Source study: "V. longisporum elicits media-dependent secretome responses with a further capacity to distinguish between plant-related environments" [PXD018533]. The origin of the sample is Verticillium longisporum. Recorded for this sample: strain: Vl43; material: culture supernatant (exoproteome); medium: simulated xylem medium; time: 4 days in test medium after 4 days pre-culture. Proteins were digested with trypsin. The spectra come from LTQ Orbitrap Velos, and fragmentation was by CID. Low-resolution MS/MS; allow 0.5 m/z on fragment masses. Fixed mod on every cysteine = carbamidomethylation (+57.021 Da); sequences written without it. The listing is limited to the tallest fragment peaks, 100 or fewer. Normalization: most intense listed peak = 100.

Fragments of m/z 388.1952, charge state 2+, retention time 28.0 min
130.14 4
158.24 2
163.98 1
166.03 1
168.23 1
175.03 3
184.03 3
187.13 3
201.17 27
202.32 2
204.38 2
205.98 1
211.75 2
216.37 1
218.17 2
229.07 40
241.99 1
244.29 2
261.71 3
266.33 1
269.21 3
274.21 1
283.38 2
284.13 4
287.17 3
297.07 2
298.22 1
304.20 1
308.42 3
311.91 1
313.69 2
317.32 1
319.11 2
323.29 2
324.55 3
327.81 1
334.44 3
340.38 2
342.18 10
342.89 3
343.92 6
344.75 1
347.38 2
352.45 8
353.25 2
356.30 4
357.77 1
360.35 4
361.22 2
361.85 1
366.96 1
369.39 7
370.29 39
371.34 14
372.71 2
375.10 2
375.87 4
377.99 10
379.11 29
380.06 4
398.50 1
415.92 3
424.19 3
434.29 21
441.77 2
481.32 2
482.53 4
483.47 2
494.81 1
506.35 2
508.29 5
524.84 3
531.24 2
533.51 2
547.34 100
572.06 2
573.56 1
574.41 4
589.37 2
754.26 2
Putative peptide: DLLDDGK
Probability correct: 0.75
Measured neutral mass: 774.376 Da
Fragment assignments: 130.14 y1-NH3 | 187.13 y2-NH3 | 201.17 a2 | 229.07 b2 | 342.18 b3 | 379.11 p-H2O 2+ | 434.29 y4 | 547.34 y5